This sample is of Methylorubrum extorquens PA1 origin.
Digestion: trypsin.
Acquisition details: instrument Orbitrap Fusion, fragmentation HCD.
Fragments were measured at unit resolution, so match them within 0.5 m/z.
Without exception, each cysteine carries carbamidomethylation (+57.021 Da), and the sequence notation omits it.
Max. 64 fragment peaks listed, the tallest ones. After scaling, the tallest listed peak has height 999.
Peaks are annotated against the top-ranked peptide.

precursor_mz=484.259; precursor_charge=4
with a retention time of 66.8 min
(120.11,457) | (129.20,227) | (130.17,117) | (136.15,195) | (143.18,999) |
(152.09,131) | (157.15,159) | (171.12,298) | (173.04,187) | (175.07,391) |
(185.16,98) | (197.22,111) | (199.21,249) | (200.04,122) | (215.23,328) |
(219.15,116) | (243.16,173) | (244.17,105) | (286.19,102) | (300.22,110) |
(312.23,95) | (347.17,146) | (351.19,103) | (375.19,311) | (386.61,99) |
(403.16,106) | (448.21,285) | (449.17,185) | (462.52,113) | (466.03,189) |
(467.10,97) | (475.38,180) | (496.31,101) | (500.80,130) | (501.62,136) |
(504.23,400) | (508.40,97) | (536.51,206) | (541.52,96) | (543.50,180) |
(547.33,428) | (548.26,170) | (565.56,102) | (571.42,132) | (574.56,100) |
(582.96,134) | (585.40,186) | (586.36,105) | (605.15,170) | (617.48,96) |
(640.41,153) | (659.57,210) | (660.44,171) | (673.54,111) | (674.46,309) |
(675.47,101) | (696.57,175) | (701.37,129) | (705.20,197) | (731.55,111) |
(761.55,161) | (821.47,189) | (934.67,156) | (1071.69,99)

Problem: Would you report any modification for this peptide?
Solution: No, none.

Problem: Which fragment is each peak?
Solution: 175.07 (y1), 375.19 (y3), 504.23 (y4), 674.46 (y6), 821.47 (y7), 1071.69 (y9), 536.51 (y9^2+), 605.15 (y10^2+), 640.41 (y11^2+), 705.20 (y12^2+), 761.55 (y13^2+), 171.12 (b2), 300.22 (b3), 500.80 (b9^2+), 659.57 (b12^2+), 157.15 (y1-H2O), 286.19 (y2-H2O), 143.18 (a2), 120.11 (imm F), 675.47 (y6 M+1)

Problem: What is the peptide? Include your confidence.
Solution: GLELIEAHHLFGIEAER
Conf.: confident

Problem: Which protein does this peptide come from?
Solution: 1-deoxy-D-xylulose 5-phosphate reductoisomerase (dxr, A0A2N9ASX5), residues 217 to 233; the same sequence is also encoded elsewhere (other genes: 1).

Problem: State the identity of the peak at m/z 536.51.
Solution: The signal at m/z 536.51 corresponds to y9^2+, namely the last 9 residues (HLFGIEAER), charge 2+.

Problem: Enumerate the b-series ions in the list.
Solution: b2, b3, b9 and b12.

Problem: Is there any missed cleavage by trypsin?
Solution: It has none.